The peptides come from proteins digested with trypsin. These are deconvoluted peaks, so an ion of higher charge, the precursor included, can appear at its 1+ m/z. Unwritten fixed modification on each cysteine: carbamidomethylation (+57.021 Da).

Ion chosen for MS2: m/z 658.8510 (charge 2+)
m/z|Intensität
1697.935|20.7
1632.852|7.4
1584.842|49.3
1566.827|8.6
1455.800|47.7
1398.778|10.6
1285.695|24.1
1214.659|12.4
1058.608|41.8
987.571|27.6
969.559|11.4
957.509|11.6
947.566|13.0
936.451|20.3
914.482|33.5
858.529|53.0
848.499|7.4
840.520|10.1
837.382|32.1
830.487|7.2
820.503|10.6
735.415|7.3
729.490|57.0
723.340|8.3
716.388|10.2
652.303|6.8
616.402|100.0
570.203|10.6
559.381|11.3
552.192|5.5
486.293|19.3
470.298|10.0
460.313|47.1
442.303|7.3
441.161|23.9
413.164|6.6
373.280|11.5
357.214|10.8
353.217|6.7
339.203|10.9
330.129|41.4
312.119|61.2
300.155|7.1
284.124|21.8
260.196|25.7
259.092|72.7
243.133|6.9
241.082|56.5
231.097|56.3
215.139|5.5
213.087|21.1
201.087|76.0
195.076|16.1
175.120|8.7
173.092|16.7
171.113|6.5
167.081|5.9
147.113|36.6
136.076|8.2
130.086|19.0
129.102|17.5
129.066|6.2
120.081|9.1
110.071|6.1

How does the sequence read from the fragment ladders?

The precursor ion at m/z 658.8510 carries charge 2+, so its neutral mass is 1315.687 Da.

Beginning at water plus a proton (19.018), read the y ions from the C-terminus:
y1 147.113: +128.095 = K
y2 260.196: +113.083 = L/I
y3 373.280: +113.084 = L/I
y4 460.313: +87.033 = S
y5 559.381: +99.068 = V
y6 616.402: +57.021 = G
y7 729.490: +113.088 = L/I
y8 858.529: +129.039 = E
y9 987.571: +129.042 = E
y10 1058.608: +71.037 = A
Remainder from the last y ion to MH+: 258.09 = maybe E + E

b ladder, read from the N-terminal end, beginning with a proton (1.007):
b2 259.092: +258.085 = maybe E + E
b3 330.129: +71.037 = A

Sequence with mass gaps: [258.085]AEELGVSLLK. L = Leu or Ile.

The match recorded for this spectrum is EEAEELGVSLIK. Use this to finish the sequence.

- EE: calculated 258.085, observed 258.085
Its calculated mass is 1315.687 Da, and the precursor gives 1315.687.

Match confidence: firm, 99%
Marked peaks: y1 = 147.113; y2 = 260.196; y3 = 373.280; y4 = 460.313; y5 = 559.381; y6 = 616.402; y7 = 729.490; y8 = 858.529; y9 = 987.571; y10 = 1058.608; b2 = 259.092; b3 = 330.129; y1-18 = 129.102; y1-17 = 130.086; y4-18 = 442.303; y8-18 = 840.520; y9-18 = 969.559; b2-18 = 241.082; b3-18 = 312.119; b4-18 = 441.161; b5-18 = 570.203; a2 = 231.097; internal LG = 171.113; internal EA-28 = 173.092; internal EA = 201.087; internal EL-28 = 215.139; internal EL = 243.133; internal ELG = 300.155; internal LGVS = 357.214